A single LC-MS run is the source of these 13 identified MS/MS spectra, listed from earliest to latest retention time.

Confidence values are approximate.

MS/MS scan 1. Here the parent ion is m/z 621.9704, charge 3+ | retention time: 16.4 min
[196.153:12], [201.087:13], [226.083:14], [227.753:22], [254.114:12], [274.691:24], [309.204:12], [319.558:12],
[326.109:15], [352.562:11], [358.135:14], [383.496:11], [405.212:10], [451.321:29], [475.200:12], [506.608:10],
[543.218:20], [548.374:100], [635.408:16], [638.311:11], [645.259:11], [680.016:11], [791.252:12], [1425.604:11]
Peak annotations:
451.321  y1 +K(tmtpro)
548.374  y2 +P
274.691  y2^2+
635.408  y3 +S
358.135  b4
543.218  b6 +NA
309.204  y3-18^2+
201.087  int. AE
Hits:
  (ac)-SGNGNAAATAEENSPK(tmtpro) [probable, 90%]
Mods: acetylation on the N-terminus and a TMTpro tag on K16
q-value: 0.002
Residues the ladder does not order: S1-G4, N5-A6, A7-N13

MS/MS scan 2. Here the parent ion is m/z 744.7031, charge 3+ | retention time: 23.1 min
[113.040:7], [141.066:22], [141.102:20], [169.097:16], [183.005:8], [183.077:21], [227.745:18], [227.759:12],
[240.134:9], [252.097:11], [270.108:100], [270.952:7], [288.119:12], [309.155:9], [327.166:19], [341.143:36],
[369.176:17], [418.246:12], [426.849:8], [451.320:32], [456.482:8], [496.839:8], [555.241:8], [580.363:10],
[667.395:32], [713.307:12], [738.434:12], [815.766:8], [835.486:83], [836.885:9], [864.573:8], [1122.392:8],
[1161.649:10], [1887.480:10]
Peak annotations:
451.320  y1 +K(tmtpro)
580.363  y2 +E
667.395  y3 +S
738.434  y4 +A
835.486  y5 +P
418.246  y5^2+
1161.649  y8 +PTQ
288.119  b3 +(ac)-SAS
183.077  b2-18
270.108  b3-18
341.143  b4-18
141.102  int. AP-28
169.097  int. AP
240.134  int. APA
309.155  int. PTQ-18
327.166  int. PTQ
369.176  int. PAAE
555.241  int. PAAEGE
Hits:
  (ac)-SASAPAAEGEGTPTQPASEK(tmtpro) [probable, 90%]
Mods: acetylation on the N-terminus and a TMTpro tag on K20
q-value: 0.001
Residues the ladder does not order: S1-S3, A4-T12, P13-Q15

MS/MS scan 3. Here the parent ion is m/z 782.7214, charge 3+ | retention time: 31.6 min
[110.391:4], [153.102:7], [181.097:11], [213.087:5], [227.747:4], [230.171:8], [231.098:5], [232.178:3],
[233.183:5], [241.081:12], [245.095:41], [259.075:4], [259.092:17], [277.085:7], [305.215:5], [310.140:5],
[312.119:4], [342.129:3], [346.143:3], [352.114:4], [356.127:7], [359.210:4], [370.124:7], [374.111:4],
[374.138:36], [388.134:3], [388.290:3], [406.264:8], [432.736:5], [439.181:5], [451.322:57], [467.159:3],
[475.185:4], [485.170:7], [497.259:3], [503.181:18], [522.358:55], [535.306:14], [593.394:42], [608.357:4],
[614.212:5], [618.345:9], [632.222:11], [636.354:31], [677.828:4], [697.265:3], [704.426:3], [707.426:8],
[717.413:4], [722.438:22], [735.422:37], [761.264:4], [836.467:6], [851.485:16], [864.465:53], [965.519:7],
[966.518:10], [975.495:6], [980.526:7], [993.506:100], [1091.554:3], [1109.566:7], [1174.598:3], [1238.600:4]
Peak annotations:
451.322  y1 +K(tmtpro)
522.358  y2 +A
593.394  y3 +A
722.438  y4 +E
851.485  y5 +E
980.526  y6 +E
1109.566  y7 +E
406.264  b1 +(tmtpro)-T
535.306  b2 +E
636.354  b3 +T
735.422  b4 +V
864.465  b5 +E
993.506  b6 +E
704.426  y4-18
1091.554  y7-18
1238.600  y8-18
618.345  b3-18
717.413  b4-18
975.495  b6-18
608.357  a3
707.426  a4
836.467  a5
965.519  a6
213.087  int. ET-18
231.098  int. ET
241.081  int. EE-18
245.095  int. PM(ox)
259.075  int. M(ox)E-18
259.092  int. EE
277.085  int. M(ox)E
356.127  int. EPM(ox)-18
370.124  int. EEE-18
374.138  int. EPM(ox)
388.134  int. EEE
503.181  int. EEPM(ox)
632.222  int. PM(ox)EEE
761.264  int. PM(ox)EEEE
305.215  cleaved tag
Hits:
  (tmtpro)-TETVEEPM(ox)EEEEAAK(tmtpro) [secure, 99%]
Mods: a TMTpro tag on the N-terminus, oxidation on M8 and a TMTpro tag on K15
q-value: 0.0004
Residues the ladder does not order: P7-M8

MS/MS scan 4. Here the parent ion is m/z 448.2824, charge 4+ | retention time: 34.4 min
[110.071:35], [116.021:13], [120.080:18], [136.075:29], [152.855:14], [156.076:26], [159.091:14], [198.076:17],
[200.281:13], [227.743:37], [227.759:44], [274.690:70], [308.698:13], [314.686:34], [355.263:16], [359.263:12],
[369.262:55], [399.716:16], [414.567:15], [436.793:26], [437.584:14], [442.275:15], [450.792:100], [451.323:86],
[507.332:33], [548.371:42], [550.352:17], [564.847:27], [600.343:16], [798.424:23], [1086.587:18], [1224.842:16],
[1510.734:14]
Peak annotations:
451.323  y1 +K(tmtpro)
548.371  y2 +P
274.690  y2^2+
369.262  b1^2+ +(tmtpro)-K(tmtpro)
450.792  b2^2+ +Y
507.332  b3^2+ +I
564.847  b4^2+ +D
442.275  b2-17^2+
136.075  immonium Y
Hits:
  (tmtpro)-K(tmtpro)YIDNPK(tmtpro) [secure, 99%]
Mods: a TMTpro tag on the N-terminus, a TMTpro tag on K1 and a TMTpro tag on K7
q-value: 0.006
Residues the ladder does not order: none

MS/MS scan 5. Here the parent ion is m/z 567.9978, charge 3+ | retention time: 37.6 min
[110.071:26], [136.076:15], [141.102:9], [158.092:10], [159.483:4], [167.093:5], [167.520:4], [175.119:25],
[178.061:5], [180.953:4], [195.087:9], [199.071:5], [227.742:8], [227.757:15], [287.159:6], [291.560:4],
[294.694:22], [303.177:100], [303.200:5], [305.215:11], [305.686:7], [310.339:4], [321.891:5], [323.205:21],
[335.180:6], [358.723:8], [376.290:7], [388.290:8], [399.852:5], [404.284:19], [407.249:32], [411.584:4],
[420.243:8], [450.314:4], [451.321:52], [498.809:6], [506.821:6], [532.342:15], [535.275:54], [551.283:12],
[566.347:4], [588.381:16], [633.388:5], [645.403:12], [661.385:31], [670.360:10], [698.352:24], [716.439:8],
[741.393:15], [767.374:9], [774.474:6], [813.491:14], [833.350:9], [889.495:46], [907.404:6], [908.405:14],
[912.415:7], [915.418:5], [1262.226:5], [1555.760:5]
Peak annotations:
451.321  y1 +K(tmtpro)
588.381  y2 +H
294.694  y2^2+
645.403  y3 +G
323.205  y3^2+
716.439  y4 +A
358.723  y4^2+
813.491  y5 +P
407.249  y5^2+
404.284  b1 +(tmtpro)-V
532.342  b2 +Q
661.385  b3 +E
774.474  b4 +L
889.495  b5 +D
376.290  a1
633.388  a3
167.093  int. GH-28
195.087  int. GH
110.071  immonium H
305.215  cleaved tag
Hits:
  (tmtpro)-VQELDPAGHK(tmtpro) [secure, 99%]
Mods: a TMTpro tag on the N-terminus and a TMTpro tag on K10
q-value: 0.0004
Residues the ladder does not order: none

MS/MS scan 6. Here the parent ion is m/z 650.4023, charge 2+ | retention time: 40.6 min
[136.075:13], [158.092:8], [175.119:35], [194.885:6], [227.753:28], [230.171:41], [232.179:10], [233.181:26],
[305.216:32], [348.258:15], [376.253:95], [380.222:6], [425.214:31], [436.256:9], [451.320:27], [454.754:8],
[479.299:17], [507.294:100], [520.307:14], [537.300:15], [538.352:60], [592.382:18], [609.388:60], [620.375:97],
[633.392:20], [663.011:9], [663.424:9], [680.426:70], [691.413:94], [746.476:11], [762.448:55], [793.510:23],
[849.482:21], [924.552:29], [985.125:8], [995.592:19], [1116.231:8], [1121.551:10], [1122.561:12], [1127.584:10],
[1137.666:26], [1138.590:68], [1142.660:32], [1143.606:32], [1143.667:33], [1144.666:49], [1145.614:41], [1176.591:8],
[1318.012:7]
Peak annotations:
451.320  y1 +K(tmtpro)
538.352  y2 +S
609.388  y3 +A
680.426  y4 +A
793.510  y5 +L
924.552  y6 +M
376.253  b1 +(tmtpro)-A
507.294  b2 +M
620.375  b3 +L
691.413  b4 +A
762.448  b5 +A
849.482  b6 +S
348.258  a1
479.299  a2
592.382  a3
305.216  cleaved tag
Hits:
  (tmtpro)-AMLAASK(tmtpro) [secure, 99%]
Mods: a TMTpro tag on the N-terminus and a TMTpro tag on K7
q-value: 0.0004
Residues the ladder does not order: none

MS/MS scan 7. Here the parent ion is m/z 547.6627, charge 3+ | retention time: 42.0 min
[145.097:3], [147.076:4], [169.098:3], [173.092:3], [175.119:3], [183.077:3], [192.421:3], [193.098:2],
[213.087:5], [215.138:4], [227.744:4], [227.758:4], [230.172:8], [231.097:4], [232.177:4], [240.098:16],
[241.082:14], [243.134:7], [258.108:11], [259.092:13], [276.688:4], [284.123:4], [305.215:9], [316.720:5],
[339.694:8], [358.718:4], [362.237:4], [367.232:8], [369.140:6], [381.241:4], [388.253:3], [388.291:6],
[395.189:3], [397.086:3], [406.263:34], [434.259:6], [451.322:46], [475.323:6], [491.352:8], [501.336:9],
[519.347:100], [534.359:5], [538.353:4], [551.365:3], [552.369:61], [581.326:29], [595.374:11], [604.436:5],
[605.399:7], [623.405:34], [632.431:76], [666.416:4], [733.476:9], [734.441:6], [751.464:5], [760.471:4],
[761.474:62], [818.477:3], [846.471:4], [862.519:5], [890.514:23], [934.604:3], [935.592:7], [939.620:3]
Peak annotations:
451.322  y1 +K(tmtpro)
552.369  y2 +T
276.688  y2^2+
623.405  y3 +A
751.464  y4 +Q
406.263  b1 +(tmtpro)-T
519.347  b2 +I
632.431  b3 +I
761.474  b4 +E
890.514  b5 +E
534.359  y2-18
605.399  y3-18
734.441  y4-17
367.232  y4-18^2+
501.336  b2-18
491.352  a2
604.436  a3
733.476  a4
862.519  a5
145.097  int. AT-28
173.092  int. AT
215.138  int. IE-28
231.097  int. EE-28
240.098  int. EQ-18
241.082  int. EE-18
243.134  int. IE
258.108  int. EQ
259.092  int. EE
305.215  cleaved tag
Hits:
  (tmtpro)-TIIEEQATK(tmtpro) [secure, 99%]
Mods: a TMTpro tag on the N-terminus and a TMTpro tag on K9
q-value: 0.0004
Residues the ladder does not order: none

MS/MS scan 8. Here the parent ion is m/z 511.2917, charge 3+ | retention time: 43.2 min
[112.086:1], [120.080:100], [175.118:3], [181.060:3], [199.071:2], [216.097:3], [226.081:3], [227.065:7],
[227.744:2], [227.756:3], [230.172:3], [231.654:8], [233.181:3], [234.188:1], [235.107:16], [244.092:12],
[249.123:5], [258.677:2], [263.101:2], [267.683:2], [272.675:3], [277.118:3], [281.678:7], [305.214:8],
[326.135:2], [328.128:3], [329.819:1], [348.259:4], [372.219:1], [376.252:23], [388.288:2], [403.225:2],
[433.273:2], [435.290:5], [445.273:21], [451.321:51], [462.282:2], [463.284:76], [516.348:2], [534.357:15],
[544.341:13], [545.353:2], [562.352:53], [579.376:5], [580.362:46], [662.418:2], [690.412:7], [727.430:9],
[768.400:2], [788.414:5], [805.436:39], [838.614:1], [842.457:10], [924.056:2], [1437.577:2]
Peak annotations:
451.321  y1 +K(tmtpro)
580.362  y2 +E
727.430  y3 +F
842.457  y4 +D
376.252  b1 +(tmtpro)-A
463.284  b2 +S
562.352  b3 +V
690.412  b4 +Q
805.436  b5 +D
281.678  y2-18^2+
445.273  b2-18
544.341  b3-18
788.414  b5-17
348.259  a1
435.290  a2
534.357  a3
662.418  a4
216.097  int. QD-28
235.107  int. DF-28
244.092  int. QD
249.123  int. FE-28
263.101  int. DF
277.118  int. FE
120.080  immonium F
305.214  cleaved tag
Hits:
  (tmtpro)-ASVQDFEK(tmtpro) [secure, 99%]
Mods: a TMTpro tag on the N-terminus and a TMTpro tag on K8
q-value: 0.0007
Residues the ladder does not order: none

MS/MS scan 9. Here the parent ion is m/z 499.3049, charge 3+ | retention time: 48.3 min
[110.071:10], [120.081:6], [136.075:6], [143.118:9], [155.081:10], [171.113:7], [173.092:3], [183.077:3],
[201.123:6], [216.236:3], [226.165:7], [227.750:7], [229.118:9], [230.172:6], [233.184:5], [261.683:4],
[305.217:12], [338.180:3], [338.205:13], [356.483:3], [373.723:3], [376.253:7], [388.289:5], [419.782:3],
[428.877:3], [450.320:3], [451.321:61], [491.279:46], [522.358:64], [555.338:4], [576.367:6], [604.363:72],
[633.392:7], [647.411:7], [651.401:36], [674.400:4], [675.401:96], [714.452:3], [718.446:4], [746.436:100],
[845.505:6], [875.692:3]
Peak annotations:
451.321  y1 +K(tmtpro)
226.165  y1^2+
522.358  y2 +A
261.683  y2^2+
651.401  y3 +E
376.253  b1 +(tmtpro)-A
491.279  b2 +D
604.363  b3 +L
675.401  b4 +A
746.436  b5 +A
845.505  b6 +V
633.392  y3-18
576.367  a3
718.446  a5
143.118  int. AV-28
171.113  int. AV
201.123  int. DL-28
229.118  int. DL
305.217  cleaved tag
Hits:
  (tmtpro)-ADLAAVEAK(tmtpro) [secure, 99%]
Mods: a TMTpro tag on the N-terminus and a TMTpro tag on K9
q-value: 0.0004
Residues the ladder does not order: none

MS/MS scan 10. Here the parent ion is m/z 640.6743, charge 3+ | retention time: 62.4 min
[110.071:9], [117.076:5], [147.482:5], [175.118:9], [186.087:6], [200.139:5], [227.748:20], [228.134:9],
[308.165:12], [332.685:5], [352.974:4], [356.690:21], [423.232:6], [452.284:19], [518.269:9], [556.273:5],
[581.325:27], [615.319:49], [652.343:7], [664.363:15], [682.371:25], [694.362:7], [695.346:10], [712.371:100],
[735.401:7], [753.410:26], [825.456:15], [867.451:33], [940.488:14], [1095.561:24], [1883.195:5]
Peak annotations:
175.118  y1 +R
518.269  y5
615.319  y6 +P
308.165  y6^2+
712.371  y7 +P
356.690  y7^2+
825.456  y8 +I
940.488  y9 +D
452.284  b1 +(tmtpro)-F
581.325  b2 +E
682.371  b3 +T
753.410  b4 +A
867.451  b5 +N
1095.561  b7 +LD
694.362  y7-18
695.346  y7-17
664.363  b3-18
735.401  b4-18
186.087  int. AN
200.139  int. NL-28
228.134  int. NL
Hits:
  (tmtpro)-FETANLDIPPANASR [secure, 99%]
Mods: a TMTpro tag on the N-terminus
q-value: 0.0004
Residues the ladder does not order: A11-S14

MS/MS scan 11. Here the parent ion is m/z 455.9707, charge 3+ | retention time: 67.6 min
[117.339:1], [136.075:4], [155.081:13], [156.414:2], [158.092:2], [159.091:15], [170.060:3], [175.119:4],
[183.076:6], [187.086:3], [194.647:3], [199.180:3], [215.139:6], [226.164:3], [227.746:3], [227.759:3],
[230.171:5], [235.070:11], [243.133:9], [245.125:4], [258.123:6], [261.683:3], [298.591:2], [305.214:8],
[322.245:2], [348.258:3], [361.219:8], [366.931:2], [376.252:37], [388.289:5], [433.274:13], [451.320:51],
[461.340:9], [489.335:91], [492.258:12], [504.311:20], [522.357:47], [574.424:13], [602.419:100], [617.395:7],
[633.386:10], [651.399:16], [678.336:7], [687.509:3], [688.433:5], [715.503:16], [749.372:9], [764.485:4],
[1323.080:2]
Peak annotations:
451.320  y1 +K(tmtpro)
226.164  y1^2+
522.357  y2 +A
261.683  y2^2+
651.399  y3 +E
764.485  y4 +L
376.252  b1 +(tmtpro)-A
489.335  b2 +L
602.419  b3 +L
715.503  b4 +L
633.386  y3-18
348.258  a1
461.340  a2
574.424  a3
687.509  a4
215.139  int. LE-28
243.133  int. LE
305.214  cleaved tag
Hits:
  (tmtpro)-ALLLEAK(tmtpro) [secure, 99%]
Mods: a TMTpro tag on the N-terminus and a TMTpro tag on K7
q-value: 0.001
Residues the ladder does not order: none

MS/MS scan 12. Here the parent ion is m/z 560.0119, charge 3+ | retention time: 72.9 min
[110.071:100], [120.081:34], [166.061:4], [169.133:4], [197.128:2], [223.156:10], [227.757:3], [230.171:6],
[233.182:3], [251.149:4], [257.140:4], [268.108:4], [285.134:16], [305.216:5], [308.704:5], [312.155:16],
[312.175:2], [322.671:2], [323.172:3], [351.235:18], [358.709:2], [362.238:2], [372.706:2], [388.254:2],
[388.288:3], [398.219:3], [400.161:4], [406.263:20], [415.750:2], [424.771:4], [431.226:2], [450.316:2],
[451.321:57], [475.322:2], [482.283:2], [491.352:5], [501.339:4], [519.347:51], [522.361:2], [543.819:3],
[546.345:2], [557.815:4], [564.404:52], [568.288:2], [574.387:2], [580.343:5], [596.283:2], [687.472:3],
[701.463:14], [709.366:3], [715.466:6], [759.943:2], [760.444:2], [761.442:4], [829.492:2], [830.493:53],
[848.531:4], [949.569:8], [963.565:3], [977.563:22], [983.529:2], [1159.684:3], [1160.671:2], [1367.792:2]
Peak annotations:
451.321  y1 +K(tmtpro)
564.404  y2 +I
701.463  y3 +H
351.235  y3^2+
848.531  y4 +F
424.771  y4^2+
963.565  y5 +D
482.283  y5^2+
1159.684  y7 +PV
580.343  y7^2+
406.263  b1 +(tmtpro)-T
519.347  b2 +L
715.466  b4 +PV
830.493  b5 +D
977.563  b6 +F
557.815  b7^2+ +H
501.339  b2-18
491.352  a2
687.472  a4
949.569  a6
169.133  int. PV-28
197.128  int. PV
223.156  int. HI-28
251.149  int. HI
257.140  int. FH-28
285.134  int. FH
312.155  int. PVD
398.219  int. FHI
400.161  int. DFH
596.283  int. PVDFH
709.366  int. PVDFHI
110.071  immonium H
120.081  immonium F
305.216  cleaved tag
Hits:
  (tmtpro)-TLPVDFHIK(tmtpro) [secure, 99%]
Mods: a TMTpro tag on the N-terminus and a TMTpro tag on K9
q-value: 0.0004
Residues the ladder does not order: P3-V4

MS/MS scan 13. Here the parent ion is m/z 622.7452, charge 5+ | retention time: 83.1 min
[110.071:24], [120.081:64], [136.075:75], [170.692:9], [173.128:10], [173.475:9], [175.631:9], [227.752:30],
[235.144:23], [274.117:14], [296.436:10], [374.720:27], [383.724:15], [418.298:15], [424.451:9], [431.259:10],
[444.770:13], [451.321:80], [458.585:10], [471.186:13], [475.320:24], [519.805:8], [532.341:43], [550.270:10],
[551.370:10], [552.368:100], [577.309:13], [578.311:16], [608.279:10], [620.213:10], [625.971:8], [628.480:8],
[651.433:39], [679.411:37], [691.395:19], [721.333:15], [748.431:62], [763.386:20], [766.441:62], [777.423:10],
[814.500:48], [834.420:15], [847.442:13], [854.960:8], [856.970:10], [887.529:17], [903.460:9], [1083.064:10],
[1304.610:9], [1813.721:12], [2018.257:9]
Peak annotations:
451.321  y1 +K(tmtpro)
552.368  y2 +T
651.433  y3 +V
814.500  y4 +Y
475.320  b2 +(tmtpro)-GL
532.341  b3 +G
679.411  b4 +F
766.441  b5 +S
856.970  b15^2+
748.431  b5-18
1083.064  b20-18^2+
471.186  int. PGDNS
110.071  immonium H
120.081  immonium F
136.075  immonium Y
Hits:
  (tmtpro)-GLGFSIAGGVGNQHIPGDNSIYVTK(tmtpro) [probable, 90%]
Mods: a TMTpro tag on the N-terminus and a TMTpro tag on K25
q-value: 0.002
Residues the ladder does not order: G1-L2, I6-I15, P16-I21

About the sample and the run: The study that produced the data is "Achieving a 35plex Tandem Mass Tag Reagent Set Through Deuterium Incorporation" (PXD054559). organism=Homo sapiens. Conditions of this sample: material: cells. The digestion used trypsin. The fragments were produced by HCD.